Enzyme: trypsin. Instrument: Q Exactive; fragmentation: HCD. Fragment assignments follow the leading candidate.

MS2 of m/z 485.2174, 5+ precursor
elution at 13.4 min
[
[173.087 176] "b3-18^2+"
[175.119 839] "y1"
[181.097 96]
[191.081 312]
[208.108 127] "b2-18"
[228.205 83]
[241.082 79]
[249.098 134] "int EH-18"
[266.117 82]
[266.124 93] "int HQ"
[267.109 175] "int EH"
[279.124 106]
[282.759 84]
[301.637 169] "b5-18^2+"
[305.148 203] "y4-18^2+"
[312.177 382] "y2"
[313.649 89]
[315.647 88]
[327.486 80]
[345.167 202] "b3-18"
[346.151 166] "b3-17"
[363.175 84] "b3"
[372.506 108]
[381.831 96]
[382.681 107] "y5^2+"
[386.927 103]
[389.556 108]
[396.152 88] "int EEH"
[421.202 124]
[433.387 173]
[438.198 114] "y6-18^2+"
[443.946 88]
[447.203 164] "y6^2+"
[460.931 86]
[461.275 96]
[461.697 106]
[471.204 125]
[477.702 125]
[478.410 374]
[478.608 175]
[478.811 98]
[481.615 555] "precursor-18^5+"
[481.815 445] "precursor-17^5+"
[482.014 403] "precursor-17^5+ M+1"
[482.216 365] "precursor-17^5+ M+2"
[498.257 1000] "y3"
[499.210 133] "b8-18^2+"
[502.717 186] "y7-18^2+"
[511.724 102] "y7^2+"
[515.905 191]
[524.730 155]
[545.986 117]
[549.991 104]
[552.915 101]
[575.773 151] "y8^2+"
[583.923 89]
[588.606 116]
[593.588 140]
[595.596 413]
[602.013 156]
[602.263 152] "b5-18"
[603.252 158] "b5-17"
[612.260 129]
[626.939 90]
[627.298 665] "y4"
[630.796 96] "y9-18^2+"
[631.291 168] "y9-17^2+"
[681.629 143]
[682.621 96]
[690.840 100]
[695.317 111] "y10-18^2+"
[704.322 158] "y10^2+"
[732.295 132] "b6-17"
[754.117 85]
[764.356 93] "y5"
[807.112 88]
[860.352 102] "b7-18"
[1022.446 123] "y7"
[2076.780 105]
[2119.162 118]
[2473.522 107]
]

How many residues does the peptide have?
The peptide has 18 residues.

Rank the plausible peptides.
QPHQEEEHEQKEEHEWHR - high

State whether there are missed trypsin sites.
Missed sites: 1, after K11.